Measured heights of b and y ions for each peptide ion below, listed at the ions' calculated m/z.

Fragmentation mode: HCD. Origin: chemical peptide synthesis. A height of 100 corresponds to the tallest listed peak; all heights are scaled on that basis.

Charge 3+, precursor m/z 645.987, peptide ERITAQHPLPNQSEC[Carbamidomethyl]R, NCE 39
(175.1190,11) y1
(286.1510,3) b2
(335.1496,15) y2
(418.7223,23) b7++
(445.6929,10) y7++
(464.1922,2) y3
(467.2487,6) b8++
(500.2827,2) b4
(523.7907,4) b9++
(551.2242,9) y4
(571.3198,12) b5
(572.3171,2) b10++
(679.2828,7) y5
(699.3784,84) b6
(793.3257,14) y6
(836.4373,37) b7
(890.3785,100) y7
(1003.4626,7) y8
(1046.5741,1) b9
(1100.5153,23) y9

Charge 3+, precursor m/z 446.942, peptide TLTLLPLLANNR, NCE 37
(175.1190,31) y1
(215.1390,13) b2
(289.1619,9) y2
(403.2048,34) y3
(474.2419,100) y4
(587.3260,54) y5
(700.4100,10) y6

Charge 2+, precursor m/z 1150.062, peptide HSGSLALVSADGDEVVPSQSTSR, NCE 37
(175.1190,20) y1
(225.0982,72) b2
(262.1510,8) y2
(282.1197,11) b3
(363.1987,8) y3
(369.1517,32) b4
(450.2307,12) y4
(482.2358,19) b5
(553.2729,69) b6
(578.2892,6) y5
(665.3213,4) y6
(666.3569,40) b7
(762.3741,100) y7
(765.4254,24) b8
(852.4574,4) b9
(861.4424,20) y8
(960.5109,15) y9
(1038.5215,5) b11
(1089.5535,64) y10
(1204.5804,6) y11
(1210.5698,4) b13
(1261.6019,73) y12
(1339.6124,4) b14
(1376.6288,14) y13
(1438.6809,5) b15
(1447.6659,15) y14
(1534.6980,45) y15
(1633.7664,24) y16
(1634.8020,19) b17
(1746.8505,10) y17
(1817.8876,11) y18

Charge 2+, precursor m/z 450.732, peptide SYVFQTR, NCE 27
(175.1190,3) y1
(251.1026,43) b2
(276.1666,4) y2
(325.6847,3) y5++
(350.1711,6) b3
(404.2252,14) y3
(407.2163,1) y6++
(551.2936,78) y4
(650.3621,100) y5
(813.4254,2) y6

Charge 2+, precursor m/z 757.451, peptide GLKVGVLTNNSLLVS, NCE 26
(106.0499,2) y1
(171.1128,4) b2
(205.1183,100) y2
(299.2078,17) b3
(318.2024,28) y3
(398.2762,29) b4
(431.2864,3) y4
(455.2976,11) b5
(498.7955,4) b10++
(542.3115,40) b11++
(554.3661,73) b6
(598.8535,64) b12++
(655.3956,72) b13++
(667.4501,54) b7
(704.9297,41) b14++
(746.4043,4) y7
(768.4978,18) b8
(847.4520,6) y8
(882.5407,7) b9
(960.5360,7) y9
(996.5837,11) b10
(1083.6157,21) b11
(1116.6259,4) y11
(1196.6997,87) b12
(1215.6943,3) y12
(1309.7838,80) b13

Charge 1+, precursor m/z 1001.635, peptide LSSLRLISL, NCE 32
(201.1234,4) b2
(288.1554,6) b3
(401.2395,5) b4
(557.3406,28) b5
(601.4032,4) y5
(670.4246,6) b6
(714.4872,3) y6
(783.5087,9) b7
(801.5193,3) y7
(870.5407,13) b8
(888.5513,100) y8

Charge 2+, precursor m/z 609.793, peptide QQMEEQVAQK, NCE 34
(147.1128,100) y1
(257.1244,16) b2
(275.1714,35) y2
(346.2085,90) y3
(445.2769,36) y4
(573.3355,23) y5
(702.3781,61) y6
(831.4207,51) y7
(962.4612,55) y8
(1072.4728,7) b9

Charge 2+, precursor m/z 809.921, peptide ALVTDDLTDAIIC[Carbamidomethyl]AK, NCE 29
(147.1128,25) y1
(185.1284,100) b2
(218.1499,13) y2
(284.1969,36) b3
(378.1806,44) y3
(385.2445,26) b4
(491.2646,40) y4
(604.3487,19) y5
(615.2985,12) b6
(728.3825,15) b7
(790.4128,23) y7
(891.4604,55) y8
(1004.5445,14) y9
(1119.5714,24) y10
(1234.5984,28) y11
(1335.6461,62) y12

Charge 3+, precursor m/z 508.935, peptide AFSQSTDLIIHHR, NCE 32
(175.1190,83) y1
(219.1128,43) b2
(225.1220,16) y3++
(281.6641,9) y4++
(312.1779,45) y2
(338.2061,11) y5++
(394.7481,25) y6++
(449.2368,75) y3
(452.2616,29) y7++
(502.7854,13) y8++
(546.3015,68) y9++
(562.3209,100) y4
(653.8467,85) y11++
(675.4049,51) y5
(727.3810,8) y12++
(788.4890,38) y6
(903.5159,28) y7
(1004.5636,22) y8
(1091.5956,43) y9

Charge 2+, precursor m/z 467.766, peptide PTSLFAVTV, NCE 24
(118.0863,23) y1
(219.1339,100) y2
(286.1397,4) b3
(318.2024,6) y3
(399.2238,6) b4
(546.2922,9) b5
(617.3293,58) b6
(716.3978,42) b7
(817.4454,11) b8

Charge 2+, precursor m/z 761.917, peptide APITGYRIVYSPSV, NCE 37
(118.0863,5) y1
(169.0972,66) b2
(205.1183,36) y2
(282.1812,8) b3
(302.1711,100) y3
(380.2110,4) b7++
(383.2289,7) b4
(389.2031,16) y4
(436.7531,4) b8++
(440.2504,2) b5
(486.2873,3) b9++
(603.3137,3) b6
(759.4148,18) b7
(764.4189,1) y7
(872.4988,12) b8
(920.5200,4) y8
(971.5673,16) b9
(1083.5834,6) y9
(1134.6306,17) b10
(1140.6047,26) y10
(1221.6626,24) b11
(1241.6525,49) y11
(1354.7366,20) y12
(1405.7474,1) b13

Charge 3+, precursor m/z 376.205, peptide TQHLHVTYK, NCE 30
(147.1128,100) y1
(230.1135,18) b2
(309.1613,19) b5++
(310.1761,66) y2
(324.1792,23) y5++
(367.1725,19) b3
(380.7213,27) y6++
(411.2238,70) y3
(449.2507,68) y7++
(510.2922,35) y4
(617.3154,14) b5
(647.3511,33) y5
(760.4352,23) y6

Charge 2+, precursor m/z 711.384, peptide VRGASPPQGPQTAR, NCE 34
(175.1190,70) y1
(256.1768,38) b2
(384.2354,19) b4
(427.7276,21) y8++
(471.2674,78) b5
(476.2540,83) y9++
(629.3365,27) y6
(661.8499,20) y13++
(793.4315,44) b8
(850.4530,56) b9
(854.4479,58) y8
(951.5007,100) y9
(1038.5327,37) y10
(1075.5643,15) b11
(1166.5913,99) y12
(1176.6119,11) b12
(1247.6492,23) b13

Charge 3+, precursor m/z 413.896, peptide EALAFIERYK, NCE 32
(147.1128,9) y1
(201.0870,5) b2
(233.6423,1) y3++
(298.1635,2) y4++
(310.1761,5) y2
(314.1711,1) b3
(354.7056,33) y5++
(385.2082,1) b4
(428.2398,66) y6++
(463.7584,56) y7++
(466.2773,20) y3
(520.3004,8) y8++
(555.8190,1) y9++
(595.3198,95) y4
(708.4039,100) y5
(855.4723,31) y6
(926.5094,15) y7